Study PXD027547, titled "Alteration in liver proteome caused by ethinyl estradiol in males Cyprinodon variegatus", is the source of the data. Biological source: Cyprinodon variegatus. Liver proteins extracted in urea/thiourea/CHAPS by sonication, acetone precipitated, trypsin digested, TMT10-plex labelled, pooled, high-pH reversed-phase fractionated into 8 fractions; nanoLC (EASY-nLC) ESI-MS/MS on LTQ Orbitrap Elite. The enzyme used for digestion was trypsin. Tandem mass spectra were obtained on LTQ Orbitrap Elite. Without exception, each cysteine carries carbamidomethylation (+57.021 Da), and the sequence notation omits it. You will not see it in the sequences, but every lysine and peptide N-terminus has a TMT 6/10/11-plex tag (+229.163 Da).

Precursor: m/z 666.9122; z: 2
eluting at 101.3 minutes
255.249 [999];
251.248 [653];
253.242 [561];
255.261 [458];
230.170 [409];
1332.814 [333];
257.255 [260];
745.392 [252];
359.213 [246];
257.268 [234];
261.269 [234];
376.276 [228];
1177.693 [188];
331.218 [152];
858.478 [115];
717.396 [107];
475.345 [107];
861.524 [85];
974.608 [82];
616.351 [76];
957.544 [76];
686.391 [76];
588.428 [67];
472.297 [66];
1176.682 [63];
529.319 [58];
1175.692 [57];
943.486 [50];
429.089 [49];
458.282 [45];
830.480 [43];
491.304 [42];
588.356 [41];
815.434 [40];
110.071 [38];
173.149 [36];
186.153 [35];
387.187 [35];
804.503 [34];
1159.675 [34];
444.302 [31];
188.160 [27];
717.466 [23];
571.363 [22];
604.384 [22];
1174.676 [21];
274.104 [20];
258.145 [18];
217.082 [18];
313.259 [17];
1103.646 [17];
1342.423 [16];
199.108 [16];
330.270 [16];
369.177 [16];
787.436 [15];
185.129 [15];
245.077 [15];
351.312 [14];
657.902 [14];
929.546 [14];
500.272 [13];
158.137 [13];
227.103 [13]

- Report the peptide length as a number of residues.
  Residue count: 8.

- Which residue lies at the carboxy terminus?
  K = lysine.

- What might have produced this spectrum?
  ELGSELVK 99%

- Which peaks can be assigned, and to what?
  [(230.170, "cleaved tag"), (1332.814, "precursor"), (745.392, "b5"), (359.213, "b1"), (376.276, "y1"), (331.218, "a1"), (858.478, "b6"), (717.396, "a5"), (475.345, "y2"), (861.524, "y6"), (974.608, "y7"), (616.351, "b4"), (957.544, "b7"), (588.428, "y3"), (472.297, "b2"), (529.319, "b3"), (830.480, "a6"), (588.356, "a4"), (387.187, "LGSE internal"), (804.503, "y5"), (444.302, "a2"), (717.466, "y4"), (274.104, "GSE internal"), (258.145, "LGS internal"), (657.902, "precursor-H2O^2"), (929.546, "a7")]